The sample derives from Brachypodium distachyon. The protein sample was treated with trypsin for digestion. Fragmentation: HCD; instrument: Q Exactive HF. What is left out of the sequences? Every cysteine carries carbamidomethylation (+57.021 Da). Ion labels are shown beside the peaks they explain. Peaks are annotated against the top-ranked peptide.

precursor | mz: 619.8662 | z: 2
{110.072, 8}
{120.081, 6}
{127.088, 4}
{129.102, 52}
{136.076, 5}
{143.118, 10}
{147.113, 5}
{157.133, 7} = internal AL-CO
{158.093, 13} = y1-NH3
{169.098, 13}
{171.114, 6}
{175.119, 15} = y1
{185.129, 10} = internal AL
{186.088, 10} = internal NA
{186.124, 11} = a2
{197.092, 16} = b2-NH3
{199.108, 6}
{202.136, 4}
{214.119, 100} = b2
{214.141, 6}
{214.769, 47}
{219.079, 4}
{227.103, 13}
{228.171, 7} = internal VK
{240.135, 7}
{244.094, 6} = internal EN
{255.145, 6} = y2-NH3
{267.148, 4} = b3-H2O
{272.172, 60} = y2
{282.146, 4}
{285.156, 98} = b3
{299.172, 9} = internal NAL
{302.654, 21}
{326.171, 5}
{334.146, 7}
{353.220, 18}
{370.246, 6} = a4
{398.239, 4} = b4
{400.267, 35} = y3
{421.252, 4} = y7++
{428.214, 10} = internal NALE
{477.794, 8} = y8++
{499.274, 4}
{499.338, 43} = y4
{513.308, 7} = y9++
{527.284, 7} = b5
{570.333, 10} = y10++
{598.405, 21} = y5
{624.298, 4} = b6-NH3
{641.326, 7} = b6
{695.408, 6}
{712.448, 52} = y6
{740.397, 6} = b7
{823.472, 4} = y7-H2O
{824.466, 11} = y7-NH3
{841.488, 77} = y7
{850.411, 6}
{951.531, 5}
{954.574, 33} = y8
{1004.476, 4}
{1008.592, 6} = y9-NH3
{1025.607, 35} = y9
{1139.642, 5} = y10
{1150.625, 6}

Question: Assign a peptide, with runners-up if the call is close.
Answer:
1) VNALENVVKPR [very strong]